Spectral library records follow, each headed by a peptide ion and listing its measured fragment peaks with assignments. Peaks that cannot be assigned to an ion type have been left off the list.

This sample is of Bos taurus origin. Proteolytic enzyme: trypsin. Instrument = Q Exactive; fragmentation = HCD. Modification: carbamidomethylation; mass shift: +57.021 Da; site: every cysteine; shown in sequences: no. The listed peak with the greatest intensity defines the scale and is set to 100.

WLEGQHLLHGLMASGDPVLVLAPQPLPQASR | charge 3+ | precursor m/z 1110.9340
169.133 2 int. PV-CO
197.129 3 int. PV
226.119 6 int. PQ
272.174 2 a2
310.212 4 int. PVL
409.282 3 int. PVLV
497.278 7 y9++
522.365 2 int. PVLVL
532.797 2 y10++
558.300 9 y5
593.401 3 int. PVLVLA
743.881 2 b13++
768.435 20 y7
864.433 4 b7
873.426 18 b16++
879.461 2 y8-NH3
896.492 2 y8
921.953 5 b17++
962.978 2 b18-NH3++
971.487 18 b18++
976.521 2 y9-NH3
977.529 3 b8
993.547 100 y9
1019.514 2 b19-NH3++
1028.028 24 b19++
1064.583 30 y10
1068.554 2 b20-H2O++
1077.564 25 b20++
1114.587 3 b9
1134.108 11 b21++
1169.630 11 b22++
1170.125 18 b22++ M+1
1177.669 21 y11
1276.737 10 y12
1284.686 2 b11
1389.821 5 y13
1486.752 3 b13
1585.942 5 y15
1745.845 9 b16
2338.234 3 b22
How sure: 0.99

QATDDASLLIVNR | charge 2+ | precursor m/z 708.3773
172.108 24 a2
173.128 37 int. SL-CO
175.119 20 y1
182.093 14 b2-H2O
183.077 12 b2-NH3
200.103 24 b2
201.123 22 int. SL
289.161 16 y2
332.108 12 int. TDD
388.229 40 y3
398.168 11 b4-H2O
501.313 42 y4
513.196 13 b5-H2O
514.180 22 b5-NH3
585.222 19 b6-NH3
614.398 47 y5
699.375 100 p-H2O++
727.489 29 y6
814.518 63 y7
885.548 45 y8
1000.578 27 y9
1115.609 38 y10
1216.658 55 y11
How sure: 0.99